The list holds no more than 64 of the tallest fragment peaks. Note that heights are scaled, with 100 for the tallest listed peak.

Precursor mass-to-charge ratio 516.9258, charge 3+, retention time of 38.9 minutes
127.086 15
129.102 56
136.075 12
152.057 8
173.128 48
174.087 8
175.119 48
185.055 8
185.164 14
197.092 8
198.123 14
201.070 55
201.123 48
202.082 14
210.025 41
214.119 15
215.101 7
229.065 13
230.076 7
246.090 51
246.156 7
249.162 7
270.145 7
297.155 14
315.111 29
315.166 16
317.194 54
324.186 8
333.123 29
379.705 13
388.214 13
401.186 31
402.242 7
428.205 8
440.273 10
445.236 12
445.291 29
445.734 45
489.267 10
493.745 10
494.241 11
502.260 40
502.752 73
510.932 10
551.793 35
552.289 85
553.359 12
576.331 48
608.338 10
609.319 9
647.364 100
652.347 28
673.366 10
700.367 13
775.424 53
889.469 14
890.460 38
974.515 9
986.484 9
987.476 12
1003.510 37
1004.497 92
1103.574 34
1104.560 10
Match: MNSLVNN[+0.9840]QAMKAAR (0.60); alternatively MNSLVN[+0.9840]NQAMKAAR (0.40)
Positional isomers that this scan does not fully resolve.
Fragment assignments (best match): int. SL-CO 173.128, int. NS-CO 174.087, y1 175.119, int. SL 201.123, int. NS 202.082, int. VN 214.119, b2-NH3 229.065, int. NN[+0.9840] 230.076, b2 246.090, y2 246.156, int. NSL-H2O 297.155, b3-H2O 315.111, int. NSL 315.166, y3 317.194, y6^2 324.186, b3 333.123, y7-NH3^2 379.705, y7^2 388.214, b4-H2O 428.205, y4 445.291, y8^2 445.734, y9-NH3^2 494.241, y9^2 502.752, p-H2O^3 510.932, y10^2 552.289, y5 576.331, y6 647.364, y12^2 652.347, y13-H2O^2 700.367, y7 775.424, y8 890.460, y9-NH3 987.476, y9 1004.497, y10 1103.574

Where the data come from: Organism of origin: Arabidopsis thaliana. Protease for the digest: trypsin. The mass spectrometer used for acquisition was Q Exactive Plus.